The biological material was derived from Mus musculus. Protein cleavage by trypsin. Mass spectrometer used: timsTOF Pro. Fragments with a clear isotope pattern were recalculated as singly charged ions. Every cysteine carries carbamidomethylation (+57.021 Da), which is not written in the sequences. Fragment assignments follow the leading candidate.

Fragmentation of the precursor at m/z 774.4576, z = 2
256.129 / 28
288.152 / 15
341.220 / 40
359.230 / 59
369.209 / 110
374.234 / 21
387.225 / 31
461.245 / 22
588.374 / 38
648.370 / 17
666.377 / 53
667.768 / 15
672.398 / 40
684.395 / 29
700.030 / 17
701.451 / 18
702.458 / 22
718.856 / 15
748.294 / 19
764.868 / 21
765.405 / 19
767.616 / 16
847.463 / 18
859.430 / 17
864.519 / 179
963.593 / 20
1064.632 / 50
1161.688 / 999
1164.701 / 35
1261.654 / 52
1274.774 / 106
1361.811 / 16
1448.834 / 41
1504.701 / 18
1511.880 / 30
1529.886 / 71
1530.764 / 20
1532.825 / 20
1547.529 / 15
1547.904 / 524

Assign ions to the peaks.
y_4+ = 374.234, y_5+ +K(hib) = 588.374, y_6+ +L = 701.451, y_7+ +Y = 864.519, y_8+ +V = 963.593, y_9+ +T = 1064.632, y_10+ +P = 1161.688, y_11+ +L = 1274.774, y_12+ +S = 1361.811, y_13+ +S = 1448.834, b_4+ = 387.225, b_7+ +PTV = 684.395, b_8+ +Y = 847.463, y_12-H2O++ = 672.398, b_3-H2O+ = 256.129, b_4-H2O+ = 369.209, b_7-H2O+ = 666.377, a_4+ = 359.230, p+ = 1547.904

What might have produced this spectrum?
VSSLPTVYLK(hib)LGGK
Posterior probability: 90%

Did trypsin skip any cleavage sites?
No site was missed.

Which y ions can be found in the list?
y4, y5, y6, y7, y8, y9, y10, y11, y12 and y13.